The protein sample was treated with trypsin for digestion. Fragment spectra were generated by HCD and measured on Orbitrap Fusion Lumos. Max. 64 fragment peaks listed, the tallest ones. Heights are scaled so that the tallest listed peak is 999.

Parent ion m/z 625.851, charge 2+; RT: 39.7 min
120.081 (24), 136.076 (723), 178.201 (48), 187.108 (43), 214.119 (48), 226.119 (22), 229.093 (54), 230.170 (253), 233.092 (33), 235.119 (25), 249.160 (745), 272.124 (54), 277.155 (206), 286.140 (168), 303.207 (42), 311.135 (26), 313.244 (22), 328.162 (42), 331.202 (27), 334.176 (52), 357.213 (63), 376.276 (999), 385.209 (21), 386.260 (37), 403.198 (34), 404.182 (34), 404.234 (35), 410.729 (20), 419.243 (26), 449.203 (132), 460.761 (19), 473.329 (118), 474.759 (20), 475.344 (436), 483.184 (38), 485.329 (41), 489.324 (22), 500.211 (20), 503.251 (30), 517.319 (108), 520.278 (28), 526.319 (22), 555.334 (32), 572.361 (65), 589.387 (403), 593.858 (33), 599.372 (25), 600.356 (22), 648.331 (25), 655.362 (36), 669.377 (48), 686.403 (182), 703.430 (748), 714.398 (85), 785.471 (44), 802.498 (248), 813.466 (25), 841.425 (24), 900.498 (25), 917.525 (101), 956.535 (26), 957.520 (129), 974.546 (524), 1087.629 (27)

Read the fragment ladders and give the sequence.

The neutral mass calculated from the precursor m/z 625.851 and charge 2+ is 1249.687 Da.

y ladder from the C-terminus, baseline water + proton = 19.018:
y1 376.276: +357.258 = K(+229.16)
y2 475.344: +99.068 = V
y3 589.387: +114.043 = N
y4 703.430: +114.043 = N
y5 802.498: +99.068 = V
y6 917.525: +115.027 = D
y7 974.546: +57.021 = G
y8 1087.629: +113.083 = L/I
From the last y ion to the intact peptide (MH+): 163.07 = Y

b-ion series, N-terminus onward, starting at 1.007 (a proton):
b2 277.155: +276.148 = a gap that could be L/I + Y
b3 334.176: +57.021 = G
b4 449.203: +115.027 = D

For the matched peptide, YLGDVNNVK(+229.16), the calculated mass is 1249.687 Da. The ladders do not distinguish L from I.

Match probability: 99%
Assigned peaks: 376.276 y1, 703.430 y4, 249.160 a2, 136.076 imm(Y), 974.546 y7, 475.344 y2, 589.387 y3, 230.170 tag ion, 802.498 y5, 277.155 b2, 686.403 y4-NH3, 286.140 int. LGD, 449.203 b4, 957.520 y7-NH3, 917.525 y6, 572.361 y3-NH3, 272.124 int. GDV, 229.093 int. NN, 334.176 b3, 214.119 int. VN, 785.471 y5-NH3, 328.162 int. VNN, 1087.629 y8, 956.535 y7-H2O, 900.498 y6-NH3, 385.209 int. LGDV